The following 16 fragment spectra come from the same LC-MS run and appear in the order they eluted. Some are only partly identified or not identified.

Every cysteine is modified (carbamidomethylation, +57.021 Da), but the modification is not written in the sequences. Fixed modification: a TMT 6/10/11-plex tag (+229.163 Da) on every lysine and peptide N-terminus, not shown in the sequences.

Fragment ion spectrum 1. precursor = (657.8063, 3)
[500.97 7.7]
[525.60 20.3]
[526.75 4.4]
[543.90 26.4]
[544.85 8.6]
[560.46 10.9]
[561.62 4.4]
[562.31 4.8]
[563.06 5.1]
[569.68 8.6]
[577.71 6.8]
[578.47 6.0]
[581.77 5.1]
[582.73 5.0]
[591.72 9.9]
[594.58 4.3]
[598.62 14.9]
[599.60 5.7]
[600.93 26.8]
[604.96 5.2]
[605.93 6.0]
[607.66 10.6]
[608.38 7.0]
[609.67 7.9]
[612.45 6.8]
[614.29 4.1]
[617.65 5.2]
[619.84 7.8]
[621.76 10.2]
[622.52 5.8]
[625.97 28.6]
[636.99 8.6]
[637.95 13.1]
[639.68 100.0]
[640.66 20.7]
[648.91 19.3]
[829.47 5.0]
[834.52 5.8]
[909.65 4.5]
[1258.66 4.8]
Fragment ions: no ion series assigned
Best match: none found
Observed mass: 1970.397 Da

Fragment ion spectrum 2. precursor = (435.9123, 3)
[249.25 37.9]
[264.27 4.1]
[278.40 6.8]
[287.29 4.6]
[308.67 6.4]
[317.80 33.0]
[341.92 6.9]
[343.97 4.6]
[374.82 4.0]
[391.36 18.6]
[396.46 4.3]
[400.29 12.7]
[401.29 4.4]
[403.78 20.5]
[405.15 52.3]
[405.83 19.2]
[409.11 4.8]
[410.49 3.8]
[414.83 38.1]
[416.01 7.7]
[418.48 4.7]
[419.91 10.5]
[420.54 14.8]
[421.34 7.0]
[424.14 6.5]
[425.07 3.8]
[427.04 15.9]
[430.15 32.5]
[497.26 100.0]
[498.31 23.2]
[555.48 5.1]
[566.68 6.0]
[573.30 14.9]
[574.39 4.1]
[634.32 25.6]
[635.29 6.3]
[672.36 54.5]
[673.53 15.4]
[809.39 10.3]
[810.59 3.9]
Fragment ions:
m/z 249.25: y4++
m/z 317.80: y5++
m/z 400.29: y3
m/z 401.29: y3 isotope
m/z 405.15: b5++
m/z 430.15: precursor-H2O+++
m/z 497.26: y4
m/z 498.31: y4 isotope
m/z 573.30: b3
m/z 574.39: b3 isotope
m/z 634.32: y5
m/z 635.29: y5 isotope
m/z 672.36: b4
m/z 673.53: b4 isotope
m/z 809.39: b5
Best match: QNTVHPPQR, 85%
Modified residues: only the fixed ones
From protein: Store-operated calcium entry-associated regulatory factor (PAPYR_746, A0ABQ8UUC9)
Protein positions: 292-300
Species: Paratrimastix pyriformis
Observed mass: 1304.715 Da

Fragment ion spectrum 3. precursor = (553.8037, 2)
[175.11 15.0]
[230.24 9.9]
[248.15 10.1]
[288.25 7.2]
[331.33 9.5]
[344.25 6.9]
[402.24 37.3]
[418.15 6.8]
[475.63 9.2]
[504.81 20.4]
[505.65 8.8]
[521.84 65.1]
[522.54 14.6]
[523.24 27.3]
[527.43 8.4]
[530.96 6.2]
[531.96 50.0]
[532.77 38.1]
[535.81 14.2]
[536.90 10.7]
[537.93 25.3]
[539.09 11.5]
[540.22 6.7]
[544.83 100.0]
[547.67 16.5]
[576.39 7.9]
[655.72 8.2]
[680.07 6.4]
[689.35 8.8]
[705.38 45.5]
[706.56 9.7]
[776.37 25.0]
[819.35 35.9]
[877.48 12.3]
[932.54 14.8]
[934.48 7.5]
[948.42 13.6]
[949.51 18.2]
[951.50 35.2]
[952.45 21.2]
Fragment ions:
m/z 175.11: y1
m/z 288.25: y2
m/z 331.33: b1
m/z 402.24: y3
m/z 418.15: b2
m/z 544.83: precursor-H2O++
m/z 576.39: b4
m/z 689.35: y6
m/z 705.38: b5
m/z 706.56: b5 isotope
m/z 776.37: y7
m/z 819.35: b6
m/z 932.54: b7
Best match: TSGTENLR, 95%
Modified residues: only the fixed ones
From protein: Inositol 5-phosphatase 1 (PAPYR_5966, A0ABQ8UG99)
Protein positions: 529-536
Species: Paratrimastix pyriformis
Observed mass: 1105.593 Da

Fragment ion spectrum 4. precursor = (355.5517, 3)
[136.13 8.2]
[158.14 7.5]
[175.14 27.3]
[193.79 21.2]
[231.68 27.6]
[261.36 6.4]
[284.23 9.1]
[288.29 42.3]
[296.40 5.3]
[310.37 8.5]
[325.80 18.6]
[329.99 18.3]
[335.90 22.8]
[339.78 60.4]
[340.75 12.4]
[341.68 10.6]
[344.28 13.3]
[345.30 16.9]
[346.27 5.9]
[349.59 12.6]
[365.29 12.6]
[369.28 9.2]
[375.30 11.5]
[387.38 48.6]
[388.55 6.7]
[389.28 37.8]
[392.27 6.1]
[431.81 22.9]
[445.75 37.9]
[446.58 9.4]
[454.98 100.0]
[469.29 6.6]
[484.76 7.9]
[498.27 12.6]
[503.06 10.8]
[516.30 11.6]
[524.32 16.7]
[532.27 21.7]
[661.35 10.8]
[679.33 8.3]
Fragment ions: no ion series assigned
Best match: no peptide assigned
Observed mass: 1063.633 Da

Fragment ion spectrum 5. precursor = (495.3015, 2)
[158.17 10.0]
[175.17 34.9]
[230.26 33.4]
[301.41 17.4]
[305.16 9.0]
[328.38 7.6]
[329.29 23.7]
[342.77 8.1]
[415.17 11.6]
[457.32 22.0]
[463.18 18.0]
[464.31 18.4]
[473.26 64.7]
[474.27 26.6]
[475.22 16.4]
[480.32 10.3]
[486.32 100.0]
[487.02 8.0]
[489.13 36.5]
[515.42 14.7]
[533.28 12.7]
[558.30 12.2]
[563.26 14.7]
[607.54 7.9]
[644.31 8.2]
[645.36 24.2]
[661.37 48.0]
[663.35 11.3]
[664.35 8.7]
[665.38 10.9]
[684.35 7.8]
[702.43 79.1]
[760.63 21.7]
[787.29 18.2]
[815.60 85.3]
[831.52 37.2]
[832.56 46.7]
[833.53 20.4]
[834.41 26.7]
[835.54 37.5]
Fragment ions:
m/z 158.17: y1-NH3
m/z 175.17: y1
m/z 301.41: a1
m/z 328.38: y3-NH3
m/z 329.29: b1
m/z 457.32: b2
m/z 486.32: precursor-H2O++
m/z 533.28: y5
m/z 558.30: b3
m/z 644.31: y6-NH3
m/z 645.36: b4
m/z 661.37: y6
m/z 684.35: b5-H2O
m/z 702.43: b5
m/z 815.60: b6
Best match: VQTSGIR, 95%
Modified residues: only the fixed ones
From protein: Guanine nucleotide-binding protein alpha-1 subunit (PAPYR_2574, A0ABQ8URP4)
Protein positions: 180-186
Species: Paratrimastix pyriformis
Observed mass: 988.588 Da

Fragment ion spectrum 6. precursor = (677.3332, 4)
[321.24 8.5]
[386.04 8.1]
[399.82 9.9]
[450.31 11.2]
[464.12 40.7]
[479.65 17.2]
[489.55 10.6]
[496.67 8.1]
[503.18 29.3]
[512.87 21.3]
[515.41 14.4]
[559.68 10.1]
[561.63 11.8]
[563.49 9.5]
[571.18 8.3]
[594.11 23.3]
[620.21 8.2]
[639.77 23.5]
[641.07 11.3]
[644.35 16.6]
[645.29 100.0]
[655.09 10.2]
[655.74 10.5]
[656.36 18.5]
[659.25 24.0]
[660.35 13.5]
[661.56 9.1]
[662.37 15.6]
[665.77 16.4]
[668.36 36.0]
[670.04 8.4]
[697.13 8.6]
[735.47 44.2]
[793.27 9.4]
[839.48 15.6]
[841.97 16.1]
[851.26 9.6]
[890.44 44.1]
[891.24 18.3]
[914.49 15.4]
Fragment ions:
m/z 399.82: b5++
m/z 464.12: b6++
m/z 503.18: y4
m/z 512.87: b7++
m/z 561.63: b8++ or y16+++
m/z 594.11: y17+++
m/z 735.47: b19+++
m/z 793.27: y15++
m/z 841.97: y16++
m/z 890.44: y17++
Best match: RGPEEEPPSSGGRPPAEEDWAAR, 90%
Modified residues: only the fixed ones
From protein: EamA family transporter (PAPYR_3150, A0ABQ8US32)
Protein positions: 1886-1908
Species: Paratrimastix pyriformis
Observed mass: 2705.304 Da

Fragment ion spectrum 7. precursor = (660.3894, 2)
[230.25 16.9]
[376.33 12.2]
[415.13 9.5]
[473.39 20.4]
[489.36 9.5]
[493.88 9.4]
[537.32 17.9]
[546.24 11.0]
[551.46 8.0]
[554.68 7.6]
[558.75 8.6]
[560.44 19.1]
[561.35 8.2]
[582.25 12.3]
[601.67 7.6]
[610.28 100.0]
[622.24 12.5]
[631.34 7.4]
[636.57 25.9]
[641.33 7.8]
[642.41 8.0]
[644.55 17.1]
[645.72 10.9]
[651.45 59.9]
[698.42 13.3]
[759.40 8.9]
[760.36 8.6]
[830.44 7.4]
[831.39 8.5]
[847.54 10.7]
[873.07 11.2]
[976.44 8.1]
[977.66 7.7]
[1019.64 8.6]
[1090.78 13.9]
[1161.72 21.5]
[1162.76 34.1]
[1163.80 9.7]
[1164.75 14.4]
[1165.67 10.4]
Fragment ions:
m/z 376.33: y1 or a2
m/z 473.39: y2
m/z 551.46: b3
m/z 622.24: b4
m/z 641.33: y4
m/z 651.45: precursor-H2O++
m/z 698.42: y5
m/z 830.44: b7-NH3
m/z 847.54: b7
Best match: SSFAGPAPK, 80%
Observed mass: 1318.764 Da

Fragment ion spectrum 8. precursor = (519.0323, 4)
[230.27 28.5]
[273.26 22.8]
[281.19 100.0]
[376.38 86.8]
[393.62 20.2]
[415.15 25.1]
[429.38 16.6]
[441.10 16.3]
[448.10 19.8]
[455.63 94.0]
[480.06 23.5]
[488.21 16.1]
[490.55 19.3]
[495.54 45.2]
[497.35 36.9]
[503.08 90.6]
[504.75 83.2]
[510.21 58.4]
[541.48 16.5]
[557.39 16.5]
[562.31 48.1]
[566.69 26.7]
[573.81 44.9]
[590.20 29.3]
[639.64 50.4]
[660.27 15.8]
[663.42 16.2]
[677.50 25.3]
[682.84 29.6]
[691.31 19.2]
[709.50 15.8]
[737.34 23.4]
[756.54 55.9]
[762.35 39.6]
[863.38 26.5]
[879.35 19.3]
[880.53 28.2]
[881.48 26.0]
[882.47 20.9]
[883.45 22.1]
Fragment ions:
m/z 376.38: y1
m/z 429.38: b2 or b6++
m/z 455.63: b11+++ or b7-H2O++
m/z 504.75: b12+++
m/z 562.31: y2
m/z 573.81: y7++
m/z 590.20: b9++
m/z 663.42: b4
m/z 677.50: y9++
m/z 682.84: b11++
m/z 709.50: y3
m/z 756.54: b12++
Best match: QAYAGHALHADFWK, 85%
Modified residues: only the fixed ones
From protein: X-ray repair cross-complementing protein 5 (PAPYR_6894, A0ABQ8UHH6)
Protein positions: 923-936
Species: Paratrimastix pyriformis
Observed mass: 2072.100 Da

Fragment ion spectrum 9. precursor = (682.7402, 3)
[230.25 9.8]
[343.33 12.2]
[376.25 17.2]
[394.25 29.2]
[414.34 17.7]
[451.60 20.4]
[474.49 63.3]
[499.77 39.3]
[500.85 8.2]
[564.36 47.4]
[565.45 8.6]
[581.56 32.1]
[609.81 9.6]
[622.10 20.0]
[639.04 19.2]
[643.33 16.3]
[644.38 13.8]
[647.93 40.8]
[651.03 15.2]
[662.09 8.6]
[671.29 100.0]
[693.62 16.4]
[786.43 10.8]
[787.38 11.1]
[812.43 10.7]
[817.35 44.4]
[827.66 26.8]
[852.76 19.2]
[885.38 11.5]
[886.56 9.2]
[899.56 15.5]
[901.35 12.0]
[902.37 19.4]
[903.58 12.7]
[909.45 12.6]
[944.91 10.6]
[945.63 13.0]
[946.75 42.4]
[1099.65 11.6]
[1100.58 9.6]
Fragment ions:
m/z 343.33: b1
m/z 376.25: y1
m/z 414.34: b2
m/z 474.49: y4++
m/z 581.56: y6++
m/z 639.04: y7++
m/z 817.35: y11++
m/z 852.76: y12++
m/z 885.38: b7
m/z 1099.65: b9
m/z 1100.58: b9 isotope
Best match: LAPGSDDVDITKK, 80%
Observed mass: 2045.199 Da

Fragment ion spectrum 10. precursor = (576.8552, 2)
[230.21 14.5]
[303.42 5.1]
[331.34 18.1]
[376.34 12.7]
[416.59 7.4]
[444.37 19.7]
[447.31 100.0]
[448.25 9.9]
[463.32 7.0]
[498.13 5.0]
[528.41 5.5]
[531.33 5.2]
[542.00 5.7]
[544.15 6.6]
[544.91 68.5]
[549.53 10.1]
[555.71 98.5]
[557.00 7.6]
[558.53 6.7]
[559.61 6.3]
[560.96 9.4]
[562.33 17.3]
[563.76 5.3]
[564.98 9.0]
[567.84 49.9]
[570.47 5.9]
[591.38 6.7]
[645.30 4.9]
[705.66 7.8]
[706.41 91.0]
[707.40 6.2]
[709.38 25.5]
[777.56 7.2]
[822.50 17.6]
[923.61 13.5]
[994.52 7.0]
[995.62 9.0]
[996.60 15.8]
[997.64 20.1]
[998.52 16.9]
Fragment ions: no ion series assigned
Best match: no confident match
Observed mass: 1151.696 Da

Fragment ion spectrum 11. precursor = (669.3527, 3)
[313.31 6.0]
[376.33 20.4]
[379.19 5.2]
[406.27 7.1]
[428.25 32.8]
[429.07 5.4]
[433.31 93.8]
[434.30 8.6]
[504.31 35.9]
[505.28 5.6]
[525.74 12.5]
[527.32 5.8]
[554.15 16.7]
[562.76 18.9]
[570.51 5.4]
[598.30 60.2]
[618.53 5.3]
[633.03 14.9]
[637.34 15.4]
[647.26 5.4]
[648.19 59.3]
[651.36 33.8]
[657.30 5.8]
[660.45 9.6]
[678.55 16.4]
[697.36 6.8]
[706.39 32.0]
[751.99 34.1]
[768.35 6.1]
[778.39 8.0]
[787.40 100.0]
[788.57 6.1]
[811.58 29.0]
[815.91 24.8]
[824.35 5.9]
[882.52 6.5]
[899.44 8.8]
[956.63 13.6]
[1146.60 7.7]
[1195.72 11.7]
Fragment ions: no ion series assigned
Best match: no reliable match
Observed mass: 2005.036 Da

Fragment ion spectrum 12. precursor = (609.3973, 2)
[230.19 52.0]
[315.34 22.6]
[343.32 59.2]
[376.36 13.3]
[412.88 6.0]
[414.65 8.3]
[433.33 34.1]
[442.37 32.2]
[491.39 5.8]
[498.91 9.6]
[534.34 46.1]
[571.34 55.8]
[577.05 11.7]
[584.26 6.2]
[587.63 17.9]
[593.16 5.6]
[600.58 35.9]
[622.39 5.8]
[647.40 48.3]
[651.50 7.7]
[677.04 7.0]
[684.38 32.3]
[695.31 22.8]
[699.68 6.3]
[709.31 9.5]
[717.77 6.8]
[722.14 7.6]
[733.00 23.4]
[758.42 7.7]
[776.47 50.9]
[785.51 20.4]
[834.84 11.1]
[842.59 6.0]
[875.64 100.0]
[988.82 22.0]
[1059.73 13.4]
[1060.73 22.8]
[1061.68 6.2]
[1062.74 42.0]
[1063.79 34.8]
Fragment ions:
m/z 315.34: a1 or y4-H2O++
m/z 343.32: b1
m/z 376.36: y1
m/z 433.33: y2
m/z 442.37: b2
m/z 534.34: y3
m/z 571.34: b3
m/z 600.58: precursor-H2O++
m/z 647.40: y4
m/z 684.38: b4
m/z 758.42: y5-H2O
m/z 776.47: y5
m/z 785.51: b5
m/z 842.59: b6
m/z 875.64: y6
Best match: IVELTGK, 85% or LVELTGK, 10%
Mass alone cannot separate the I and L versions.
Modified residues: only the fixed ones
Observed mass: 1216.780 Da

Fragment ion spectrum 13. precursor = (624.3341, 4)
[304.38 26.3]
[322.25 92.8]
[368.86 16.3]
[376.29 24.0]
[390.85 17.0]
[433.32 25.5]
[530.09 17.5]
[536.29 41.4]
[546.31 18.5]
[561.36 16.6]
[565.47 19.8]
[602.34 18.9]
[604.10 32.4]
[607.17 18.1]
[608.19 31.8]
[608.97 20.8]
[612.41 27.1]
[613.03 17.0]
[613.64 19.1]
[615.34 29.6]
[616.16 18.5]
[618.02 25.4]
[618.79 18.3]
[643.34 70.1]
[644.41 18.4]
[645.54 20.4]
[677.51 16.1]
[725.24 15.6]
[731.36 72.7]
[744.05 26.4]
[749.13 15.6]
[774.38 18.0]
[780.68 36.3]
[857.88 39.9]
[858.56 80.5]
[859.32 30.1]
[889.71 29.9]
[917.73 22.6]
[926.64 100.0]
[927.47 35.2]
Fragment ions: no ion series assigned
Best match: no confident match
Observed mass: 2493.307 Da

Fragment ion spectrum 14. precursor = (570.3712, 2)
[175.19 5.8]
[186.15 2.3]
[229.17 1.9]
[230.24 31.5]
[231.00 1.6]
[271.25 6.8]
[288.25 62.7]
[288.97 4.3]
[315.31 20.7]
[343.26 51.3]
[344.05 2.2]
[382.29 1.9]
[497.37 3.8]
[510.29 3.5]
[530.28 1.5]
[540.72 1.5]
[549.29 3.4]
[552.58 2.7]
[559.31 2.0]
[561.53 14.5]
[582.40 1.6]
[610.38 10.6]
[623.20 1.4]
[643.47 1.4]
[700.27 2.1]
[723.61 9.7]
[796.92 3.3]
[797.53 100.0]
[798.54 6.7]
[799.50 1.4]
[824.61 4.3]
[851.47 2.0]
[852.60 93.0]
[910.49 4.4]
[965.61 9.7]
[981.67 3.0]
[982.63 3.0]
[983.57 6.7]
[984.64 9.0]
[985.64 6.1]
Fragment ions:
m/z 175.19: y1
m/z 271.25: y2-NH3
m/z 288.25: y2
m/z 315.31: a1
m/z 343.26: b1
m/z 497.37: b3
m/z 561.53: precursor-H2O++
m/z 610.38: b4
m/z 723.61: b5
m/z 797.53: y7
m/z 798.54: y7 isotope
m/z 824.61: a6
m/z 852.60: b6
m/z 965.61: b7
Best match: LPGLLELR, 98%
Modified residues: only the fixed ones
Observed mass: 1138.728 Da

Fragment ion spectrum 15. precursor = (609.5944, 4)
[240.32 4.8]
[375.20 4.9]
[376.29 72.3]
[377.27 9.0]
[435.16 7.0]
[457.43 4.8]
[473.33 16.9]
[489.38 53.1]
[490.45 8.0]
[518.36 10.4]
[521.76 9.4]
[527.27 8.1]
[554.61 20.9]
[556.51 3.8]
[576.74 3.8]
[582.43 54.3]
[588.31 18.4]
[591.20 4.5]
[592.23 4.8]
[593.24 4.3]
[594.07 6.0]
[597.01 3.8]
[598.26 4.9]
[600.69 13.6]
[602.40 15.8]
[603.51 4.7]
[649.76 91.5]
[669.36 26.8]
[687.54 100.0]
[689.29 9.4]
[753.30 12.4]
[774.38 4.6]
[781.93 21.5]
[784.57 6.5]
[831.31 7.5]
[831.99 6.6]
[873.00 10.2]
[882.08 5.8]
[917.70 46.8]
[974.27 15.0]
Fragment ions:
m/z 376.29: y1
m/z 377.27: y1 isotope
m/z 473.33: b6++
m/z 489.38: y2
m/z 490.45: y2 isotope
m/z 588.31: y14+++
m/z 602.40: y3
m/z 603.51: y3 isotope
m/z 689.29: b10++
m/z 753.30: b11++
m/z 774.38: y5
m/z 781.93: b12++
m/z 831.31: b13++
m/z 917.70: b15++
m/z 974.27: b16++
Best match: TDLDRDFDGIQGVTAILK, 99%
Modified residues: only the fixed ones
From protein: Ion-transporting P-type ATPase (PAPYR_935, A0ABQ8UT67)
Protein positions: 76-93
Species: Paratrimastix pyriformis
Observed mass: 2434.348 Da

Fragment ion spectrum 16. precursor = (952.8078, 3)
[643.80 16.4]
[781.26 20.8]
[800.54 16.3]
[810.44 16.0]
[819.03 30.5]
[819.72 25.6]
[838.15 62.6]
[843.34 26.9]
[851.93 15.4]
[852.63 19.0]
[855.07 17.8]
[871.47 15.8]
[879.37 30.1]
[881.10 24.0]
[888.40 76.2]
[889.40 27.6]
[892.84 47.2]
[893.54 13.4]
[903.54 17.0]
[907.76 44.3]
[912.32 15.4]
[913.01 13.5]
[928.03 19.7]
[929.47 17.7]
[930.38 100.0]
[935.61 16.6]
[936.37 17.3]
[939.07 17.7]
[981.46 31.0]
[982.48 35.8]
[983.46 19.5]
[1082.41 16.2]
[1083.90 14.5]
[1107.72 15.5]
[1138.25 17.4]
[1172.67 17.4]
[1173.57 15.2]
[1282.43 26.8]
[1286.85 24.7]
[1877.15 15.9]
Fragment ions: no ion series assigned
Best match: unknown
Observed mass: 2855.402 Da

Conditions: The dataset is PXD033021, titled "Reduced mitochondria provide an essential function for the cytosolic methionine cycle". Sample organism: Paratrimastix pyriformis. Experimental condition: material: cells; tmt channels: differential centrifugation subcellular fractions (LOPIT). Digest: trypsin. Fragment spectra were generated by CID and measured on Orbitrap Fusion. Fragment tolerance: 0.5 m/z.